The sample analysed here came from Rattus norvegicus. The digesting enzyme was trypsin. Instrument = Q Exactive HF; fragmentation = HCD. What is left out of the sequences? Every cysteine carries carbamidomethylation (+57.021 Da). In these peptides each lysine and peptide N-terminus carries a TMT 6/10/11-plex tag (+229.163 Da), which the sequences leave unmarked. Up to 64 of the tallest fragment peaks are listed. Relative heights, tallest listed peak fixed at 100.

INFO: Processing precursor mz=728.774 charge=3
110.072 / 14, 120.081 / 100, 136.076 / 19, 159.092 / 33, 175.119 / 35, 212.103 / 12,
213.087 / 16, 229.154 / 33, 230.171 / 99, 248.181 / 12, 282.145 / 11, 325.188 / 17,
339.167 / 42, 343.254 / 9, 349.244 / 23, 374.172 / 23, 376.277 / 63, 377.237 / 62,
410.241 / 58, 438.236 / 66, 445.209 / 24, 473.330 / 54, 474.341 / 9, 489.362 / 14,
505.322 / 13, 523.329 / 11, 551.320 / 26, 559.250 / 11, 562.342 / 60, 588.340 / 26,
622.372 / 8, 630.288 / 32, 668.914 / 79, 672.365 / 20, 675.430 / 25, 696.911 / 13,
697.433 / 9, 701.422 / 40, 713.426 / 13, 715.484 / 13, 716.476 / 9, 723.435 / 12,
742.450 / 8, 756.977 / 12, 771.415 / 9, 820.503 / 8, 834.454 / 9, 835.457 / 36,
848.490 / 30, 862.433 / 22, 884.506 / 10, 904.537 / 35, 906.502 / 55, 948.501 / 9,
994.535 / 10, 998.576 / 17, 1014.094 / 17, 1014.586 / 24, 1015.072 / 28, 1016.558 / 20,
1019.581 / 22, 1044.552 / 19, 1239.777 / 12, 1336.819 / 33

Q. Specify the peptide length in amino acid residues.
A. Peptide length = 15 residues.

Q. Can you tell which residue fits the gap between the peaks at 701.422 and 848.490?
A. The gap is 147.068, which matches phenylalanine (F), residue mass 147.068.

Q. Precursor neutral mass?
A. The m/z less the proton mass (1.00728), all multiplied by 3, is 2183.300 Da.

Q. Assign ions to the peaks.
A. 175.119 (y1) | 672.365 (y6) | 1239.777 (y9) | 1336.819 (y10) | 668.914 (y10 2+) | 742.450 (y11 2+) | 904.537 (y14 2+) | 377.237 (b1) | 588.340 (b3) | 701.422 (b4) | 848.490 (b5) | 756.977 (b9 2+) | 349.244 (a1) | 325.188 (internal PNL) | 120.081 (imm. F) | 230.171 (cleaved tag)

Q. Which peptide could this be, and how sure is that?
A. FPNLFPPLKPETVAR
Est. probability: 99%

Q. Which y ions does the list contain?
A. y1, y6, y9, y10, y11 and y14.

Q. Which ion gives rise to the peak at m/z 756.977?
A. The peak at m/z 756.977 is assigned to b9 2+, which represents the first 9 residues (FPNLFPPLK), charge 2+.

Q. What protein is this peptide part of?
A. Dehydrogenase/reductase 3 (Dhrs3, A0ABZ3NNF2), residues 253 to 267.